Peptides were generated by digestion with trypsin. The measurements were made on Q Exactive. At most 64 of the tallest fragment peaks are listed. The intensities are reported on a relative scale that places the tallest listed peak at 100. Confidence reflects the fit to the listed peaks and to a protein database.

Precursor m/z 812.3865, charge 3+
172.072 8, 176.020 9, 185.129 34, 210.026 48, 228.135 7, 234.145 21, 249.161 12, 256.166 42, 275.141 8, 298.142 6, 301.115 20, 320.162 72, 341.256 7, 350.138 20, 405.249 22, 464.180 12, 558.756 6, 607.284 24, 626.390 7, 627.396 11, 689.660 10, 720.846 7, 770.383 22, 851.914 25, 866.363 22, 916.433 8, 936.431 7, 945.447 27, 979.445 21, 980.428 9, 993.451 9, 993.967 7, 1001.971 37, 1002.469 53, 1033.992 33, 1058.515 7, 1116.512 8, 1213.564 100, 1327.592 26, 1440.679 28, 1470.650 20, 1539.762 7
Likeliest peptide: VGYINGEYVLNPHIDEMQESK (firm, 99%)
Mods: none
Monoisotopic mass: 2434.1475 Da
Bond coverage: 12 of 20
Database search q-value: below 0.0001
Precursor neutral mass: 2434.138 Da
Peaks accounted for: 234.15 = y2 | 866.36 = y7 | 979.45 = y8 | 1116.51 = y9 | 558.76 = y9^2+ | 1213.56 = y10 | 607.28 = y10^2+ | 1327.59 = y11 | 1440.68 = y12 | 720.85 = y12^2+ | 1539.76 = y13 | 770.38 = y13^2+ | 851.91 = y14^2+ | 916.43 = y15^2+ | 1001.97 = y17^2+ | 1058.52 = y18^2+ | 320.16 = b3 | 936.43 = y16-NH3^2+ | 993.45 = y17-NH3^2+ | 172.07 = int(NG) | 228.14 = int(IN) | 301.12 = int(NGE) | 350.14 = int(GEY) | 464.18 = int(NGEY) | 1002.47 = y17^2+ isotope